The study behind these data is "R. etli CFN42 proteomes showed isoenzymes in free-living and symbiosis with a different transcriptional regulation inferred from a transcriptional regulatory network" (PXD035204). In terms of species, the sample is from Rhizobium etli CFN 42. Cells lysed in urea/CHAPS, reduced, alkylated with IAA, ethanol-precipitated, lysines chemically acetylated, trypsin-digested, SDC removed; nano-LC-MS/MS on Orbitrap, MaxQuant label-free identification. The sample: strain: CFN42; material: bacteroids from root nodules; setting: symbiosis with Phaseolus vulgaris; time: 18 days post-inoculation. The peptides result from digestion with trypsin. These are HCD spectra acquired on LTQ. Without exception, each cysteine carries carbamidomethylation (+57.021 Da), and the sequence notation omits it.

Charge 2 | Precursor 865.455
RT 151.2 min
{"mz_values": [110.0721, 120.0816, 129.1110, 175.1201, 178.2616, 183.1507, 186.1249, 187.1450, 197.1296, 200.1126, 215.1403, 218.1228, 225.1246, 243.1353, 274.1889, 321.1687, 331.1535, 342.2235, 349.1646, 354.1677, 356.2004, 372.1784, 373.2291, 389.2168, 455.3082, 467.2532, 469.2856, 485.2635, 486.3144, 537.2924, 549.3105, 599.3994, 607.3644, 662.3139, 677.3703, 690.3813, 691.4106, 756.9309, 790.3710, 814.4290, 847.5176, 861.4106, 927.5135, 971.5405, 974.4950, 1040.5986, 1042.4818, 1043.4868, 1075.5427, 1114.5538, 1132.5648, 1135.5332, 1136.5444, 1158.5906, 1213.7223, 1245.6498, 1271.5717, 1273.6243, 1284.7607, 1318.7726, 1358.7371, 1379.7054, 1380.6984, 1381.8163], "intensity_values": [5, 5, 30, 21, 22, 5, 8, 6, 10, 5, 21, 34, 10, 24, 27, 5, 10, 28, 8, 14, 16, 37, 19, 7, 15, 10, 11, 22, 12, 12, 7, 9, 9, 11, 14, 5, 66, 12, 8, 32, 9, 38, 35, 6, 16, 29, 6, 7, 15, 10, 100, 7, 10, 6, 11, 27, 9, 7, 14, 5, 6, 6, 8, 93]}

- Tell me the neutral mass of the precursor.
  1728.895 Da = 2 × (m/z − 1.00728).

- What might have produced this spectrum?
  EIELIGTIAQSADDVR
ID confidence: very high, 99%

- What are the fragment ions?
  - y1, 175.1201
- y2, 274.1889
- y3, 389.2168
- y6, 662.3139
- y7, 790.3710
- y8, 861.4106
- y9, 974.4950
- y10, 1075.5427
- y11, 1132.5648
- y12, 1245.6498
- y13, 1358.7371
- b2, 243.1353
- b3, 372.1784
- b4, 485.2635
- y11-H2O, 1114.5538
- b2-H2O, 225.1246
- b3-H2O, 354.1677
- b4-H2O, 467.2532
- a2, 215.1403